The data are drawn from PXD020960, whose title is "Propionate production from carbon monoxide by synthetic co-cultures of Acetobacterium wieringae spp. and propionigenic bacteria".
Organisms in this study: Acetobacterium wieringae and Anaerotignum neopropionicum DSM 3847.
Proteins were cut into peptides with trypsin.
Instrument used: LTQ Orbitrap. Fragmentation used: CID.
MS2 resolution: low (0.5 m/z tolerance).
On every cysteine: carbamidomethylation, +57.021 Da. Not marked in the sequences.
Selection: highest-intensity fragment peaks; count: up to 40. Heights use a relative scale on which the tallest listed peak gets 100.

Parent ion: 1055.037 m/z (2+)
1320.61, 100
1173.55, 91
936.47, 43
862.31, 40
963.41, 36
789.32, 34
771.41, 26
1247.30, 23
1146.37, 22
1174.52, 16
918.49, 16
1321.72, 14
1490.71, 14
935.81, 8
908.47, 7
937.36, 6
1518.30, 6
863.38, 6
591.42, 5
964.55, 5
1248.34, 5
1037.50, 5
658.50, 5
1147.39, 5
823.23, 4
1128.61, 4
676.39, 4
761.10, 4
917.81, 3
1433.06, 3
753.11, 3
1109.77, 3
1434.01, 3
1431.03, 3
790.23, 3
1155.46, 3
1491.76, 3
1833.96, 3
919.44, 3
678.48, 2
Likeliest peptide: AFTEVAGIFPITPSSPM[Oxidation]AEK (probable)
Molecular formula: C96H149N21O30S | Calculated monoisotopic mass: 2108.0500 Da | Matched intensity: 80% | Bond coverage: 7 of 19 | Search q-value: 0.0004 | Protein: Pyruvate:ferredoxin oxidoreductase (nifJ_3, A0A136WEC6) | Taxon: Anaerotignum neopropionicum | Precursor neutral mass: 2108.059 Da | Peptide ends: one end was not made by the enzyme | Stretches of unproven order: A1-A6, P10-I11, P13-A18, E19-K20
Fragment ions: y8 (862.31); y9 (963.41); y11 (1173.55); y12 (1320.61); y14 (1490.71); b7 (676.39); b8 (789.32); b9 (936.47); b18 (1833.96); y11-H2O (1155.46); b8-H2O (771.41); b9-H2O (918.49); b11-H2O (1128.61); a9 (908.47); b8 M+1 (790.23); y8 M+1 (863.38); b9 M+1 (937.36); y9 M+1 (964.55); y11 M+1 (1174.52); y12 M+1 (1321.72); y14 M+1 (1491.76)